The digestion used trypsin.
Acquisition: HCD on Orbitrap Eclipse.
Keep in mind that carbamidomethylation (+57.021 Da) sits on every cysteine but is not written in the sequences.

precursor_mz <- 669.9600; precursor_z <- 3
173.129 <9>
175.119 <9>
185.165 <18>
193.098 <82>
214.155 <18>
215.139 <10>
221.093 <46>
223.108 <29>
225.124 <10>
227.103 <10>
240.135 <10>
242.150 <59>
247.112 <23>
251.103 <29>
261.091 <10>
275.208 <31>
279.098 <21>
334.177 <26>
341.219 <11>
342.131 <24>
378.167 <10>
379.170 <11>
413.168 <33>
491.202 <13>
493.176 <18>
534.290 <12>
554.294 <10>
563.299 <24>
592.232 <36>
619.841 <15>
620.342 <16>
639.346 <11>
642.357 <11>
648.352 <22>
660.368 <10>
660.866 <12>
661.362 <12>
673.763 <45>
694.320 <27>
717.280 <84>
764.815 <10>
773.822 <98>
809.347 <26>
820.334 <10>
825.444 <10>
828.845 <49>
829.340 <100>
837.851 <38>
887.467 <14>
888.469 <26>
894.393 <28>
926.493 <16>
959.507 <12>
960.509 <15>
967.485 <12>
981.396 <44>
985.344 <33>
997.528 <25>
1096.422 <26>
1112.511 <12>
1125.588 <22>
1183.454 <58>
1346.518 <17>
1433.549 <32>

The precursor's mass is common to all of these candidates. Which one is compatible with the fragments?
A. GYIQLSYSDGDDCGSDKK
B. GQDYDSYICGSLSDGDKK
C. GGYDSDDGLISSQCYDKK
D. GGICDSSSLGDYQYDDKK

Answer A: GYIQLSYSDGDDCGSDKK. b and y ions matched: 18 for A, 1 for B, 1 for C and 1 for D.

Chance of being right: 99%
Marked peaks: 275.208 = y2, 534.290 = y5, 694.320 = y6, 809.347 = y7, 981.396 = y9, 491.202 = y9^2, 1096.422 = y10, 1183.454 = y11, 592.232 = y11^2, 1346.518 = y12, 673.763 = y12^2, 1433.549 = y13, 717.280 = y13^2, 773.822 = y14^2, 837.851 = y15^2, 894.393 = y16^2, 221.093 = b2, 334.177 = b3, 764.815 = y14-H2O^2, 828.845 = y15-H2O^2, 829.340 = y15-NH3^2, 193.098 = a2, 214.155 = internal-IQ-CO, 223.108 = internal-SY-CO, 242.150 = internal-IQ, 251.103 = internal-SY